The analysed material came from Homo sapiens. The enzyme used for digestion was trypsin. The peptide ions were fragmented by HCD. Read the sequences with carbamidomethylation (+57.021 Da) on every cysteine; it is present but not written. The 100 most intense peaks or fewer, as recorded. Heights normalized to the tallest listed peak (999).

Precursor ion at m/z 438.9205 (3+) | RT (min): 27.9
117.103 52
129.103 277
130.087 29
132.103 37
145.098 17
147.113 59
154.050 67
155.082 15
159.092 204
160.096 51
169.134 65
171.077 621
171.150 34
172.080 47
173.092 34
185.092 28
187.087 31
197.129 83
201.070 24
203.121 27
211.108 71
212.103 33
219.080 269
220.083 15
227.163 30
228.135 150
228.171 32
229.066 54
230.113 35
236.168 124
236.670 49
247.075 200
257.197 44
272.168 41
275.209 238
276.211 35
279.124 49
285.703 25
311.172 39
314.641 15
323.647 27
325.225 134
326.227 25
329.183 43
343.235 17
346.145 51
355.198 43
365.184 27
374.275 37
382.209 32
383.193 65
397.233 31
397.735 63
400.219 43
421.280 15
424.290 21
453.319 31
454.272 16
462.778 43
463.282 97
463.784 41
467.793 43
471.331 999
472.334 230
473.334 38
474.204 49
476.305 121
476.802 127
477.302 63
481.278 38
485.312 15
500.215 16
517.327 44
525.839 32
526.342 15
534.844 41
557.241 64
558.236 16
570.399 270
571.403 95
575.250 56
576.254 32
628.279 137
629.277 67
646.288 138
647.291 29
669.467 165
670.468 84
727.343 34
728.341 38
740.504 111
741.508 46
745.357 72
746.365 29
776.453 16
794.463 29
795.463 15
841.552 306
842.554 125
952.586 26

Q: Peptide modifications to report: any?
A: Yes, deamidation on N1.

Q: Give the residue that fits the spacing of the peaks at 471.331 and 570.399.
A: Observed difference: 99.068. Matching residue: valine (V). Residue mass: 99.068.

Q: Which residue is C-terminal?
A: Residue: lysine (K).

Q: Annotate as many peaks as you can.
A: 471.331 [y4] | 841.552 [y8] | 129.103 [y1-H2O] | 570.399 [y5] | 219.080 [a2] | 275.209 [y2] | 472.334 [y4 isotope] | 247.075 [b2] | 669.467 [y6] | 228.135 [internal-VQ] | 646.288 [b6] | 628.279 [b6-H2O] | 325.225 [internal-PVK] | 476.802 [y9-H2O^2 isotope] | 842.554 [y8 isotope] | 236.168 [y4^2] | 476.305 [y9-H2O^2] | 740.504 [y7] | 571.403 [y5 isotope] | 670.468 [y6 isotope] | 197.129 [internal-VP] | 745.357 [b7] | 629.277 [b6-H2O isotope] | 169.134 [internal-VP-CO] | 557.241 [b5-H2O] | 477.302 [y9-H2O^2 2nd isotope] | 147.113 [y1] | 575.250 [b5] | 229.066 [b2-H2O] | 346.145 [b3] | 236.670 [y4^2 isotope] | 474.204 [b4] | 741.508 [y7 isotope] | 257.197 [y2-H2O] | 400.219 [internal-VQTA] | 329.183 [internal-VQT] | 534.844 [y10^2] | 311.172 [internal-VQT-H2O] | 473.334 [y4 2nd isotope] | 374.275 [y3] | 230.113 [internal-QT] | 276.211 [y2 isotope] | 173.092 [internal-TA] | 727.343 [b7-H2O] | 212.103 [internal-QT-H2O] | 228.171 [internal-VK] | 525.839 [y10-H2O^2] | 576.254 [b5 isotope] | 453.319 [y4-H2O] | 130.087 [y1-NH3] | 746.365 [b7 isotope] | 647.291 [b6 isotope] | 952.586 [y9-NH3] | 326.227 [internal-PVK isotope] | 285.703 [y5^2] | 424.290 [internal-VPVK] | 145.098 [internal-TA-CO] | 421.280 [y8^2] | 220.083 [a2 isotope] | 485.312 [y9^2] | 155.082 [internal-TA-H2O] | 526.342 [y10-H2O^2 isotope]

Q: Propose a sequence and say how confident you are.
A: N(deam)MVQTAVVPVKK
Confidence: 99%

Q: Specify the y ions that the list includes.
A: y1, y2, y3, y4, y5, y6, y7, y8, y9 and y10.

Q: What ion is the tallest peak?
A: Peak at m/z 471.331, assigned y4: the last 4 residues (PVKK), charge 1+.

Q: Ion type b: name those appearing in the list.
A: b2, b3, b4, b5, b6 and b7.

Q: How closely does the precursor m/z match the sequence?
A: Compared with the calculated m/z (438.9198), the error amounts to +1.5 ppm.